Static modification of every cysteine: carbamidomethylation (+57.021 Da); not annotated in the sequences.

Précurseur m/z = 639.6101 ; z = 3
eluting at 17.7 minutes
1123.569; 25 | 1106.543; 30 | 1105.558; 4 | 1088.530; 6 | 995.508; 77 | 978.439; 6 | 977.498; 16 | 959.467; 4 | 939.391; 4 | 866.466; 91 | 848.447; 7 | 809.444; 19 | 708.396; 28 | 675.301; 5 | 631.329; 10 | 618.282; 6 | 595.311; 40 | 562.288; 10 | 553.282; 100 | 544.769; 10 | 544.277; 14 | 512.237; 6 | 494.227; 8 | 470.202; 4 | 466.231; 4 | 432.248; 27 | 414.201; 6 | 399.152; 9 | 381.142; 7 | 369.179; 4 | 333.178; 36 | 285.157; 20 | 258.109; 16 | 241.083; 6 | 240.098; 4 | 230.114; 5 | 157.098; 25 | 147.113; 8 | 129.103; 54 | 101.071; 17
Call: KGDQCEFLHEYDM[Oxidation]TK
Probability correct: 0.60
Observed mass: 1915.808 Da
Assignments: 101.071 [imm Q], 129.103 [y(1)-H2O], 147.113 [y(1)], 470.202 [y(7)++], 939.391 [y(7)], 978.439 [b(8)]

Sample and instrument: Species: Homo sapiens. Enzyme used for proteolysis: trypsin. Spectrometer: Orbitrap Fusion Lumos.